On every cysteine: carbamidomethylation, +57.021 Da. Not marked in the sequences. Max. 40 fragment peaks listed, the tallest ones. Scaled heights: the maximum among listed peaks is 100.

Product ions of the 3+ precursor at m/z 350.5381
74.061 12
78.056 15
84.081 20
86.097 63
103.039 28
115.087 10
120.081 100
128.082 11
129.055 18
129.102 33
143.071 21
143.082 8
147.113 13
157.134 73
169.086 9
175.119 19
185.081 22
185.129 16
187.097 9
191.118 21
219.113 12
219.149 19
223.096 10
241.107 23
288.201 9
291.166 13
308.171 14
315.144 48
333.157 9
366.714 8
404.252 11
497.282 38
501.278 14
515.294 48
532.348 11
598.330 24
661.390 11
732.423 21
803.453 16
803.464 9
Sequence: VFAAEKLGSK
Estimated probability: 0.99
Mods: none
Elemental formula: C48H80N12O14
Precursor mass error: +0.7 ppm
Explained intensity: 39%
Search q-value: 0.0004
Precursor neutral mass: 1048.592 Da
Order not shown by the fragments: V1-F2, G8-S9
Fragment assignments:
ion	m/z
y1^2	74.061
imm K-17	84.081
imm L/I	86.097
imm F	120.081
y1-18	129.102
y1	147.113
a2	219.149
y3	291.166
y7^2	366.714
y4	404.252
y5	532.348
y6	661.390
y7	732.423
y8	803.464

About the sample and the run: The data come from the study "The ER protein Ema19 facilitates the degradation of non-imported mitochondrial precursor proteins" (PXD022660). The study covers Chlamydomonas reinhardtii and Saccharomyces cerevisiae. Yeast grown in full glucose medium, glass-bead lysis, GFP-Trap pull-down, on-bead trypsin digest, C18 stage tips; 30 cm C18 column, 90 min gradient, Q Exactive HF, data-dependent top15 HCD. Sample conditions: material: cell lysate; medium: full medium with 2% glucose; extract: GFP-Trap co-immunoprecipitation, on-bead tryptic digest. Proteolysis was carried out with trypsin. Data were collected on Q Exactive HF. The software merged each recognised isotope cluster into one peak at charge 1.